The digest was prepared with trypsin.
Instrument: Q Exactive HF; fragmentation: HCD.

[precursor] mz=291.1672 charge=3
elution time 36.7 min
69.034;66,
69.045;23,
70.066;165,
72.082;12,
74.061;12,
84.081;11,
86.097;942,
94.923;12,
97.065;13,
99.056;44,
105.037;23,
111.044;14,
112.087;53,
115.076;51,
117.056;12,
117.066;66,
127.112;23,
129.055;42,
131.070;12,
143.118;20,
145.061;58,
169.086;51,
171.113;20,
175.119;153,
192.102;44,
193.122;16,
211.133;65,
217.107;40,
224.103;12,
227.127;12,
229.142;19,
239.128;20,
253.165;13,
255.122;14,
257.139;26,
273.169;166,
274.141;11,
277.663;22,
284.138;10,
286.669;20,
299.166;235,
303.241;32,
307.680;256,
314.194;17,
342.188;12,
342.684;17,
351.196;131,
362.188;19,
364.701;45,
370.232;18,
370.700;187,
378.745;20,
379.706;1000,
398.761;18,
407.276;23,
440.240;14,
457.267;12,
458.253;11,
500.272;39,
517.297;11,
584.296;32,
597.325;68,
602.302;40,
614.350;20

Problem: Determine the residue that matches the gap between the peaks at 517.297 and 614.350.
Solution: The spacing comes out at 97.053. That corresponds to proline (P), residue mass 97.053.

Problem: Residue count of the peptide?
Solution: Residue count: 7.

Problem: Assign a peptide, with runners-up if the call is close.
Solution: LGSPWRR
Probability: 98%

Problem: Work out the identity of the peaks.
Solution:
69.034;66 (n/a),
69.045;23 (n/a),
70.066;165 (P immonium),
72.082;12 (n/a),
74.061;12 (n/a),
84.081;11 (n/a),
86.097;942 (L/I immonium),
94.923;12 (n/a),
97.065;13 (n/a),
99.056;44 (n/a),
105.037;23 (n/a),
111.044;14 (n/a),
112.087;53 (R-NH3 immonium),
115.076;51 (n/a),
117.056;12 (n/a),
117.066;66 (GS-CO internal),
127.112;23 (n/a),
129.055;42 (n/a),
131.070;12 (n/a),
143.118;20 (a2+),
145.061;58 (GS internal),
169.086;51 (n/a),
171.113;20 (b2+),
175.119;153 (y1+),
192.102;44 (n/a),
193.122;16 (n/a),
211.133;65 (n/a),
217.107;40 (n/a),
224.103;12 (n/a),
227.127;12 (n/a),
229.142;19 (n/a),
239.128;20 (n/a),
253.165;13 (n/a),
255.122;14 (n/a),
257.139;26 (n/a),
273.169;166 (n/a),
274.141;11 (n/a),
277.663;22 (n/a),
284.138;10 (PW internal),
286.669;20 (n/a),
299.166;235 (y4-NH3++),
303.241;32 (n/a),
307.680;256 (y4++),
314.194;17 (y2-NH3+),
342.188;12 (y5-H2O++),
342.684;17 (y5-NH3++),
351.196;131 (y5++),
362.188;19 (n/a),
364.701;45 (n/a),
370.232;18 (n/a),
370.700;187 (y6-H2O++),
378.745;20 (n/a),
379.706;1000 (y6++),
398.761;18 (n/a),
407.276;23 (n/a),
440.240;14 (PWR internal),
457.267;12 (n/a),
458.253;11 (n/a),
500.272;39 (y3-NH3+),
517.297;11 (y3+),
584.296;32 (n/a),
597.325;68 (y4-NH3+),
602.302;40 (n/a),
614.350;20 (y4+)

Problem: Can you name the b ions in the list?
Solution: b2.

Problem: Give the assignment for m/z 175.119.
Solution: m/z: 175.119 | Ion: y1+ | Description: the last residue (R), charge 1+

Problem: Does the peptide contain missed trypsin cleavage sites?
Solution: The chain stayed uncut after R6, which makes 1.

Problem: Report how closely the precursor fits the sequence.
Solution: We calculate m/z 291.1681, so the error is -3.0 ppm.